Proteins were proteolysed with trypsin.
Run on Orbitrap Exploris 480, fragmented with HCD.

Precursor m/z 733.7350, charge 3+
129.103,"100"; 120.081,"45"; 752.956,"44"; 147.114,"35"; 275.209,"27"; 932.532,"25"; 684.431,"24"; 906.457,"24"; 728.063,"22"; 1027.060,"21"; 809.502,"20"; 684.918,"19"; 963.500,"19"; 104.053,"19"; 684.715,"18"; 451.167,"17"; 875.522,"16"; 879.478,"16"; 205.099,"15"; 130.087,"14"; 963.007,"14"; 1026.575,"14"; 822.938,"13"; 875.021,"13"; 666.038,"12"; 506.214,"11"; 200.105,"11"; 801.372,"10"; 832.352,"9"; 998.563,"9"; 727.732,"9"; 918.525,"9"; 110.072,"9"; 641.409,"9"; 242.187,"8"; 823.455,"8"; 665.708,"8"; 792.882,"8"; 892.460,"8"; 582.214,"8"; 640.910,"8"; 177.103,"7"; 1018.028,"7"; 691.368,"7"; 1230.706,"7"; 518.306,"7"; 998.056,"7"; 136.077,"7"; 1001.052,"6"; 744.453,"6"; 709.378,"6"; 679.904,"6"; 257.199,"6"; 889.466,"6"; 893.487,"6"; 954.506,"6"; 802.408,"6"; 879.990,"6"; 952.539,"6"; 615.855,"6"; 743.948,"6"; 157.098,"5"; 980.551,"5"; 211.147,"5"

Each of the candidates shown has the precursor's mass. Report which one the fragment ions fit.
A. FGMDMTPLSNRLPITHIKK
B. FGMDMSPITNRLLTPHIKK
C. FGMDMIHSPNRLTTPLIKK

C; FGMDMIHSPNRLTTPLIKK.

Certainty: near certain, 99%
Peak annotations: 104.053: imm(M), 110.072: imm(H), 120.081: imm(F), 129.103: y1-H2O, 130.087: y1-NH3, 147.114: y1, 177.103: a2, 205.099: b2, 211.147: internal PL, 242.187: internal IK, 257.199: y2-H2O, 275.209: y2, 451.167: b4, 582.214: b5, 640.910: y11++, 641.409: y11++ 13C, 665.708: y17+++, 666.038: y17+++ 13C, 684.431: y12++, 684.715: y18+++, 727.732: precursor-H2O+++, 728.063: precursor-NH3+++, 743.948: y13-H2O++, 744.453: y13-NH3++, 752.956: y13++, 792.882: b14-NH3++, 809.502: y14++, 832.352: b7, 875.021: y15++, 875.522: y15++ 13C, 906.457: b16++, 932.532: y16++, 963.007: b17++, 963.500: b17++ 13C, 998.056: y17++, 998.563: y17++ 13C, 1018.028: b18-H2O++, 1026.575: y18++, 1027.060: b18++